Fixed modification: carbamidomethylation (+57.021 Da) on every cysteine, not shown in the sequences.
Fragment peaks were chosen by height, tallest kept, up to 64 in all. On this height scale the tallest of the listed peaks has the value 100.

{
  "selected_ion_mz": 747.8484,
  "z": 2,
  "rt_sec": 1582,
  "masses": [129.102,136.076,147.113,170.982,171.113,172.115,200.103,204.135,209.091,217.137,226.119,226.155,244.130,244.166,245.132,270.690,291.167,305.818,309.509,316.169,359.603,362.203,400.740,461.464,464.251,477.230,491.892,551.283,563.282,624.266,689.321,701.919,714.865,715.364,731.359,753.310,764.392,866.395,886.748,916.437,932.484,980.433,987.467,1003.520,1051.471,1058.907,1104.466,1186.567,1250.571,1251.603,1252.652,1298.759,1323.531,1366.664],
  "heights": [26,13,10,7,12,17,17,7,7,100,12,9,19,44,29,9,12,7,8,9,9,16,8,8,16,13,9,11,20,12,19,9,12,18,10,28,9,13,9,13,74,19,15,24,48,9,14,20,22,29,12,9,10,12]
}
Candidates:
- MIAQANIEM[Oxidation]DASGK	confident, 99%
Mods: oxidation on M9
Molecular formula: C60H103N17O23S2
Monoisotopic mass: 1493.6854 Da
Mass error: -2.1 ppm
Matched intensity: 42%
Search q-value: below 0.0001
Neutral mass: 1493.682 Da
Order taken from the database: M1-I2
Peak identities: {"y(1)-H2O": 129.102, "y(1)": 147.113, "y(2)": 204.135, "a(2)": 217.137, "b(2)": 245.132, "y(3)": 291.167, "b(3)": 316.169, "y(4)": 362.203, "y(5)": 477.230, "y(6)": 624.266, "y(7)": 753.310, "y(8)": 866.395, "y(9)-CH4SO": 916.437, "y(9)": 980.433, "y(10)": 1051.471, "y(12)-CH4SO": 1186.567, "y(12)": 1250.571}
Likely interfering peptide: KDTFAPANVSGYPK, charge 2, m/z 747.88; its peaks: b(2) 244.130, y(2) 244.166, y(4) 464.251, y(5) 551.283, b(5) 563.282, y(7) 764.392, y(9) 932.484, y(10) 1003.520, b(12) 1251.603, y(13) 1366.664

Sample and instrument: This one is from Flavobacterium johnsoniae UW101. The sample: strain: UW101; extract: SDS-PAGE gel bands, trypsin digest. The peptides result from digestion with trypsin. Instrument = Orbitrap Fusion Lumos.